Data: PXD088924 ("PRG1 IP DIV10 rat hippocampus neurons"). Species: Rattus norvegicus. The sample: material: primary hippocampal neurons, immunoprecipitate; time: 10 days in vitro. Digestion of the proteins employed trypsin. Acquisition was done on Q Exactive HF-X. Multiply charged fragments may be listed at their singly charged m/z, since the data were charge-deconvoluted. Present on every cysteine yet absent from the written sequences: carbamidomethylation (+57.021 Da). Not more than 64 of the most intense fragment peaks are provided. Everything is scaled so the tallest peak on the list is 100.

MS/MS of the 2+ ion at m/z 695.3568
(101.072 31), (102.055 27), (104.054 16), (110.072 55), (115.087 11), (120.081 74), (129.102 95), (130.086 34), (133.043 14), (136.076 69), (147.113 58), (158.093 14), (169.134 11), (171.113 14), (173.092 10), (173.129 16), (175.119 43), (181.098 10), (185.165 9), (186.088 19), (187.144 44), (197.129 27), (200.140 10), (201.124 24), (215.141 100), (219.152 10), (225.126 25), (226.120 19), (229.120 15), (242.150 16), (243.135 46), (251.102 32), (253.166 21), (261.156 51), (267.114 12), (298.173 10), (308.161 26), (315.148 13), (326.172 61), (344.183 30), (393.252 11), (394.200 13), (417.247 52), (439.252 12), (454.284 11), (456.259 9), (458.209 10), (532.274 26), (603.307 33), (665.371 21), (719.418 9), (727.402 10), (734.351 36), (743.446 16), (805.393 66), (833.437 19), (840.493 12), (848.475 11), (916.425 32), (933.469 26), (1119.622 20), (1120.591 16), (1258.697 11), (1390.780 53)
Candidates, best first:
1) ELTLQAMADGVNK | firm, 99%
Mods: none; Precursor mass error: +1.5 ppm; Protein: Neuroendocrine convertase 2 (Pcsk2, P28841); Protein positions: 282-294; Organism: Rattus norvegicus
Marked peaks: 147.113 (y1), 261.156 (y2), 417.247 (y4), 532.274 (y5), 603.307 (y6), 734.351 (y7), 805.393 (y8), 243.135 (b2), 344.183 (b3), 129.102 (y1-H2O), 130.086 (y1-NH3), 916.425 (y9-NH3), 225.126 (b2-H2O), 326.172 (b3-H2O), 439.252 (b4-H2O), 102.055 (a1), 215.141 (a2), 101.072 (Q immonium), 104.054 (M immonium)